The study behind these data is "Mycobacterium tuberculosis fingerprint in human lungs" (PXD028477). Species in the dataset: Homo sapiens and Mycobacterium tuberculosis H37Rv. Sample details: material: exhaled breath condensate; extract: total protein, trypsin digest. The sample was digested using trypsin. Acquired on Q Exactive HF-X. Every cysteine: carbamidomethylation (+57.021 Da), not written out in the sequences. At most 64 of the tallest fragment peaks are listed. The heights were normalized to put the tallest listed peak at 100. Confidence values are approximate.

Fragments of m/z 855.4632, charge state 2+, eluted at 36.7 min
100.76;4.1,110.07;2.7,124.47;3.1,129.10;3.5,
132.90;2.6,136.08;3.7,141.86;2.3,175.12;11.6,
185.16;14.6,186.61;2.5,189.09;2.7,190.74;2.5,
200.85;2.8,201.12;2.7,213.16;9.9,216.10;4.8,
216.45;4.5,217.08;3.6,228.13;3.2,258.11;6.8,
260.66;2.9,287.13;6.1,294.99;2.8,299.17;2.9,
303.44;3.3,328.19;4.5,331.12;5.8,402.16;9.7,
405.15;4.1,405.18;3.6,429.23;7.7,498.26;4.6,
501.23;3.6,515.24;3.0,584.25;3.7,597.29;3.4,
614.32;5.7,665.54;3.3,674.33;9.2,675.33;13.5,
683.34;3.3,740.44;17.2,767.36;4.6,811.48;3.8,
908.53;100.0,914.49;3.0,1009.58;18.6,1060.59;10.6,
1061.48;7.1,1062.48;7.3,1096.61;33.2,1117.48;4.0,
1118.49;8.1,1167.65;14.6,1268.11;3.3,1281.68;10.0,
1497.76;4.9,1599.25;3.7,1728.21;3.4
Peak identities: 175.12 [y1 +R], 740.44 [y7], 811.48 [y8 +A], 908.53 [y9 +P], 1009.58 [y10 +T], 1096.61 [y11 +S], 1167.65 [y12 +A], 1281.68 [y13 +N], 1497.76 [y15 +DT], 213.16 [b2 +IV], 328.19 [b3 +D], 429.23 [b4 +T], 614.32 [b6 +NA], 597.29 [b6-17], 683.34 [b7-18], 185.16 [a2], 189.09 [int. ST], 216.10 [int. TN], 217.08 [int. DT], 228.13 [int. NL], 287.13 [int. TNA], 299.17 [int. ANL], 331.12 [int. DTN], 402.16 [int. DTNA]
Suggested sequence: IVDTNASTPAPAANLVR - 0.99
Modifications: none
Calculated monoisotopic mass: 1708.9108 Da
Share of listed intensity explained: 66%
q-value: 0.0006
Organism: Mycobacterium tuberculosis
Termini: one end was not made by the enzyme
Order not fixed by the main ion series: I1-V2, P11-V16